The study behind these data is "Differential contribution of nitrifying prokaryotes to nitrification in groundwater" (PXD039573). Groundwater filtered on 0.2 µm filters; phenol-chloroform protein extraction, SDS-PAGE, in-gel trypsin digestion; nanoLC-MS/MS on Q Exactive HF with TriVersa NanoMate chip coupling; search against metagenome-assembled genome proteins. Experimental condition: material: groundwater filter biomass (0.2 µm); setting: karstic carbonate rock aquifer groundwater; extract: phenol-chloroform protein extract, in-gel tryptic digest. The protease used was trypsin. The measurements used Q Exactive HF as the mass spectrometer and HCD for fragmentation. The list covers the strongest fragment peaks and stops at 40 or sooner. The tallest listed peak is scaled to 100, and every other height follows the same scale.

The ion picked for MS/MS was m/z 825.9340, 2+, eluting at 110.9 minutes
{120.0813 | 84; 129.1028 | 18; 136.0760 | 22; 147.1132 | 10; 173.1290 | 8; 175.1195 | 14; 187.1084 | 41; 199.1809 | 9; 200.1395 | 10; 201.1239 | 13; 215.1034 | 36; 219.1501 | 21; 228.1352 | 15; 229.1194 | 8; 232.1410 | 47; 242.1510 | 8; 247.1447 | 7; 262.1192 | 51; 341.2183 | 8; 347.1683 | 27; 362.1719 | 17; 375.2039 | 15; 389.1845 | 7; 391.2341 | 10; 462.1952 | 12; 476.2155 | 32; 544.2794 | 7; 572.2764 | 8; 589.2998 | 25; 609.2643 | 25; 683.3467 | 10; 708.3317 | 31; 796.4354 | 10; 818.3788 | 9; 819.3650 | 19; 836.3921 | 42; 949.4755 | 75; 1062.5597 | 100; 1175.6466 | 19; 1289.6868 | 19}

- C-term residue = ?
  Arginine (R).

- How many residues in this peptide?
  It has 14 residues.

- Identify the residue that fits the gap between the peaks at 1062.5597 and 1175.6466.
  Difference 113.0869, in line with leucine or isoleucine (L/I) (residue mass 113.0841).

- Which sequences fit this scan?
  DVFNILLQVFDDGR (very strong)

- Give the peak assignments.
  1062.5597: y9
120.0813: immonium F
949.4755: y8
262.1192: int(FN)
232.1410: y2
836.3921: y7
187.1084: a2
215.1034: b2
476.2155: b4
708.3317: y6
347.1683: y3
609.2643: y5
589.2998: b5
219.1501: int(VF-CO)
819.3650: y7-NH3
1289.6868: y11
1175.6466: y10
362.1719: b3
228.1352: int(NI)
375.2039: int(FNI)
175.1195: y1
462.1952: y4
200.1395: int(NI-CO)
818.3788: y7-H2O
572.2764: b5-NH3
242.1510: int(LQ)
341.2183: int(NIL)
247.1447: int(VF)

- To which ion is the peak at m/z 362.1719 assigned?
  For m/z 362.1719, the assignment is b3: the first 3 residues (DVF), charge 1+.

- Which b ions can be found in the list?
  b2, b3, b4 and b5.

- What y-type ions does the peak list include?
  y1, y2, y3, y4, y5, y6, y7, y8, y9, y10 and y11.